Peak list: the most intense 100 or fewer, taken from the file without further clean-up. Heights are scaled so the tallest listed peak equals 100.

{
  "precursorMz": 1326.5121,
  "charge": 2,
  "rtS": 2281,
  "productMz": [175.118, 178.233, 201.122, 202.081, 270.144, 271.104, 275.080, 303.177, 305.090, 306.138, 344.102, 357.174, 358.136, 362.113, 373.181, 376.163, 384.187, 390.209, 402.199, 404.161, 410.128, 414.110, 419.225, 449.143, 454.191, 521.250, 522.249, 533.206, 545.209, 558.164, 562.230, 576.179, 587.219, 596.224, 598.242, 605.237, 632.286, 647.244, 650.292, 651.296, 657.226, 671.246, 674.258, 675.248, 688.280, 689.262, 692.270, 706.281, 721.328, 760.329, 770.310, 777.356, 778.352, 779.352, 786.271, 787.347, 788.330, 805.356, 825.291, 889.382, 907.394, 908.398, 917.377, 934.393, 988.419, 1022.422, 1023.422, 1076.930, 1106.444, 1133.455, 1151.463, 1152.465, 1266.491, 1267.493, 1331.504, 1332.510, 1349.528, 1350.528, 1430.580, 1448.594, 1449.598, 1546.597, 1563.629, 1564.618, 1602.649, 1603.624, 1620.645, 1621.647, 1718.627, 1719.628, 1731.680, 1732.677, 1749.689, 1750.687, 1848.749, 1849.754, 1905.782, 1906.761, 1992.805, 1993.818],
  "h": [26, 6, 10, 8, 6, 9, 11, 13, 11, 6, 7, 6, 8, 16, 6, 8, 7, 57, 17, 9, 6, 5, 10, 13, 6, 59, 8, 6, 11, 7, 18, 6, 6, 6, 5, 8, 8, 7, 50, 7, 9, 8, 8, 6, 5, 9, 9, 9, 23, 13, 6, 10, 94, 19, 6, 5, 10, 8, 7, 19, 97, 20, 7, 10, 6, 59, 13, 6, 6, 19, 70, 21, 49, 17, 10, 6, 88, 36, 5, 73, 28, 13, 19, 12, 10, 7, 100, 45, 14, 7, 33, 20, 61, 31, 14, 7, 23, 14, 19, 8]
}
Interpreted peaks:
y1 +R	175.118
y2 +Q	303.177
y3 +S	390.209
y4 +M	521.250
y5 +E	650.292
y6 +A	721.328
y7 +G	778.352
y8 +E	907.394
y9 +D	1022.422
y10 +E	1151.463
y11 +D	1266.491
y15	1718.627
b2 +LS	201.122
b4 +SN	402.199
b5 +C[Carbamidomethyl]	562.230
b7 +SG	706.281
b8 +V	805.356
b9 +E	934.393
b11 +GD	1106.444
y3-17	373.181
y5-18	632.286
y8-18	889.382
y10-18	1133.455
y12-98	1349.528
y13-98	1448.594
y14-98	1563.629
y15-98	1620.645
y16-98	1749.689
y17-98	1848.749
y18-98	1905.782
y19-98	1992.805
y20-98^2+	1076.930
b3-18	270.144
b4-18	384.187
b5-17	545.209
b7-18	688.280
b7-17	689.262
b8-18	787.347
b8-17	788.330
b9-17	917.377
a8	777.356
internal-SN	202.081
internal-NC[Carbamidomethyl]	275.080
internal-C[Carbamidomethyl]SG	305.090
internal-SNC[Carbamidomethyl]-18	344.102
internal-SNC[Carbamidomethyl]	362.113
internal-C[Carbamidomethyl]SGV	404.161
internal-SSNC[Carbamidomethyl]	449.143
y4 isotope	522.249
y5 isotope	651.296
y7 isotope	779.352
y8 isotope	908.398
y9 isotope	1023.422
y10 isotope	1152.465
y11 isotope	1267.493
y12-98 isotope	1350.528
y13-98 isotope	1449.598
y15-98 isotope	1621.647
y15 isotope	1719.628
y16-98 isotope	1750.687
y17-98 isotope	1849.754
y19-98 isotope	1993.818
Possible sequences: {"LSSNC[Carbamidomethyl]SGVEGDVT[Phospho]DEDEGAEMSQR": "99%"}
PTMs: carbamidomethylation on C5 and phosphorylation on T13
Precursor error: +3.6 ppm
Share of listed intensity explained: 83%
From protein: Inactive phospholipase C-like protein 2 (Plcl2, Q8K394)
Measured neutral mass: 2651.010 Da
Residues whose order the peaks leave open: L1-S2, S3-N4, S6-G7, G10-D11, V12-T13

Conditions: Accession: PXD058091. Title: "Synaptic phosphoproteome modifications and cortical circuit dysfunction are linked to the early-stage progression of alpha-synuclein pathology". Taxon: Mus musculus. Conditions of this sample: strain: C57; material: sensorimotor cortex homogenate; treatment: monomeric alpha-synuclein (control); time: 3 months post-injection; extract: phosphopeptide enrichment (PolyMAC). Digestion: trypsin. Which instrument and fragmentation? Orbitrap Fusion Lumos and HCD.